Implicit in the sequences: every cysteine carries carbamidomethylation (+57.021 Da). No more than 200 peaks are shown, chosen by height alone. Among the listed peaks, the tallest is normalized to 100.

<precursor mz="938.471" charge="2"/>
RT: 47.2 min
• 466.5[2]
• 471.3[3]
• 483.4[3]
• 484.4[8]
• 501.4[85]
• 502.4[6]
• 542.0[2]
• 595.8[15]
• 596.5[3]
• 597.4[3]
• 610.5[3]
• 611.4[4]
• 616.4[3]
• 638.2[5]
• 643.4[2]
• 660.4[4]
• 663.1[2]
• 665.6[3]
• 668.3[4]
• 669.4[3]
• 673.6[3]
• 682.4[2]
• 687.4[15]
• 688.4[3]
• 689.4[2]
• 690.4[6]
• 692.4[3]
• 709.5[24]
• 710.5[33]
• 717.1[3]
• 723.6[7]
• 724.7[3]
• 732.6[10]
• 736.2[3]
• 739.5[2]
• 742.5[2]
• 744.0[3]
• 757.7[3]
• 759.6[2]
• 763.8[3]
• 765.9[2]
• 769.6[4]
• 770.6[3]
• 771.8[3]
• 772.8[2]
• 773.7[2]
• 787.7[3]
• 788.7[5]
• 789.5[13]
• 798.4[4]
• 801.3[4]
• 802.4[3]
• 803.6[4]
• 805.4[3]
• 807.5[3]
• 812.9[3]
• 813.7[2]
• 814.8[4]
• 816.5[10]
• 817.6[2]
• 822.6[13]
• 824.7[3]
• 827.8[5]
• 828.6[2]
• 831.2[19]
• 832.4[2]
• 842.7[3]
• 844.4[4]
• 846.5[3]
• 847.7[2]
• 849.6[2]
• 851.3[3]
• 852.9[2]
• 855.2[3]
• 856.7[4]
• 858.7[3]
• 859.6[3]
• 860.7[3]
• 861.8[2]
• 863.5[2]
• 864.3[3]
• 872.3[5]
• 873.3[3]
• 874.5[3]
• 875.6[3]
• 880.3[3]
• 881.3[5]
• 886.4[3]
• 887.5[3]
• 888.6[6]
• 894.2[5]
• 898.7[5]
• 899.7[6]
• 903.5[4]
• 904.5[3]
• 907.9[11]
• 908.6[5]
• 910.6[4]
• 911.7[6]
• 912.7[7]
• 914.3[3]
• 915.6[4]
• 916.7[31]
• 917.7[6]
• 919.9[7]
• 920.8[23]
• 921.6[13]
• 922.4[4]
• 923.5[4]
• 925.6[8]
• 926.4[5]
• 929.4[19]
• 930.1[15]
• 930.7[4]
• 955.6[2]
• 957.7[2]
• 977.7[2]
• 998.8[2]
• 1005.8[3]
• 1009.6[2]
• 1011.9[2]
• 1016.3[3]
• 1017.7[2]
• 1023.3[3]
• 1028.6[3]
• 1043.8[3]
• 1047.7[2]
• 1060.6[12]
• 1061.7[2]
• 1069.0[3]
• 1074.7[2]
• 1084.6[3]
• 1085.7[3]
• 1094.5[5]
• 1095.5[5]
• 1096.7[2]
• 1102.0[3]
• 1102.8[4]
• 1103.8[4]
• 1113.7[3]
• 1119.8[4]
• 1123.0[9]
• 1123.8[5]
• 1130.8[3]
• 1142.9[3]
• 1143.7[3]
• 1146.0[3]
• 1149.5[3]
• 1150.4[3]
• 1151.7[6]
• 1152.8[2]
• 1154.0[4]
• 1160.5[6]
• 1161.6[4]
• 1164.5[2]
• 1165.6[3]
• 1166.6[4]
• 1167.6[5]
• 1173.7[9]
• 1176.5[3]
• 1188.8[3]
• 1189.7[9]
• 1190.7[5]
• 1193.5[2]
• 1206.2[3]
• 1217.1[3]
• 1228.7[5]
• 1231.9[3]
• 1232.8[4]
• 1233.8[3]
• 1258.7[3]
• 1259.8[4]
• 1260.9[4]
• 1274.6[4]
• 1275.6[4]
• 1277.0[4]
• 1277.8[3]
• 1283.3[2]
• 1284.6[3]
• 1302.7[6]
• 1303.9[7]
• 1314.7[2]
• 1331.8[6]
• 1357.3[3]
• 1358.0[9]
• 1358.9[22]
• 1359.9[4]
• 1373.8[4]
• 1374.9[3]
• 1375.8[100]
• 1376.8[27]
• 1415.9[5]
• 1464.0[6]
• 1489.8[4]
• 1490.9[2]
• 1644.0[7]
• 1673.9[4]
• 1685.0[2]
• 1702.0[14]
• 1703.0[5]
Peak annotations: 501.4 [y4]; 616.4 [y5]; 687.4 [y6]; 816.5 [y7]; 831.2 [y14^2+]; 1060.6 [b9]; 1189.7 [b10]; 1375.8 [b12]; 1489.8 [b13]; 1702.0 [b15]; 1173.7 [y10-17]; 929.4 [prec-18^2+]; 502.4 [y4 13C]; 688.4 [y6 13C]; 817.6 [y7 13C]; 1061.7 [b9 13C]; 1376.8 [b12 13C]; 1490.9 [b13 13C]; 1703.0 [b15 13C]
Leading candidate: NTPMLEAFREADNVLR
Posterior probability: 99%
Explained intensity: 29%
Bonds covered: 7 of 15

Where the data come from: Derived from Bacillus subtilis subsp. subtilis str. 168. The sample: strain: 168 trp+; material: cells (intracellular proteins); extract: Arg-C digest; method: LTQ Orbitrap Elite, CID. Fragmentation technique: CID. Fragment masses are of low resolution, good to about 0.5 m/z.